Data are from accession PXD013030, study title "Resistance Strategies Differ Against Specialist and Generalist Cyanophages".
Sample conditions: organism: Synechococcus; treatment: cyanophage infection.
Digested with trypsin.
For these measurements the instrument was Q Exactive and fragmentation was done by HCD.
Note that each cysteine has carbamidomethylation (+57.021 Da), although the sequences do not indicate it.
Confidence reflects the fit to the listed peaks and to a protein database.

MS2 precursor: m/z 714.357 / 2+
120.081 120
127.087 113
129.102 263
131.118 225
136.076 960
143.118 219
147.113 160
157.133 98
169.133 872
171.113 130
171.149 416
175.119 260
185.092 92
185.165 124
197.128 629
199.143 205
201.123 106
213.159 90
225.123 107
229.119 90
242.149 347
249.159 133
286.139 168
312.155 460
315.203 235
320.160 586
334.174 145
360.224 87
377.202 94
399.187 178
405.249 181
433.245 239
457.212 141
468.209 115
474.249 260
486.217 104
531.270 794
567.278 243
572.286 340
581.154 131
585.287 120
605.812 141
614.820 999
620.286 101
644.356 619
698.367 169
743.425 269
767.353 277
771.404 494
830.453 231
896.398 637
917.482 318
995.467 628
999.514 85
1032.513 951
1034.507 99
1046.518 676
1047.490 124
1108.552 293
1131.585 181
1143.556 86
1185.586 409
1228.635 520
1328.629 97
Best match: VGYLVEFNETEK
Match confidence: very high, 99%
Modifications: none | Molecular formula: C65H98N14O22 | Calculated mass: 1426.6980 Da | Matched intensity: 25% | Neutral mass: 1426.699 Da | Order not shown by the fragments: G2-Y3, N8-E9, T10-E11
Assigned peaks: 147.113 y1, 377.202 y3, 620.286 y5, 767.353 y6, 896.398 y7, 995.467 y8, 1108.552 y9, 1328.629 y11, 320.160 b3, 433.245 b4, 129.102 a2, 405.249 a4, 334.174 internal GYL, 120.081 imm. F, 136.076 imm. Y
Looks chimeric with: VVPVDSSVLGPMAR (2+), giving 175.119 y1, 199.143 b2, 474.249 y4, 531.270 y5, 644.356 y6, 743.425 y7, 830.453 y8, 917.482 y9, 1032.513 y10, 1131.585 y11, 1228.635 y12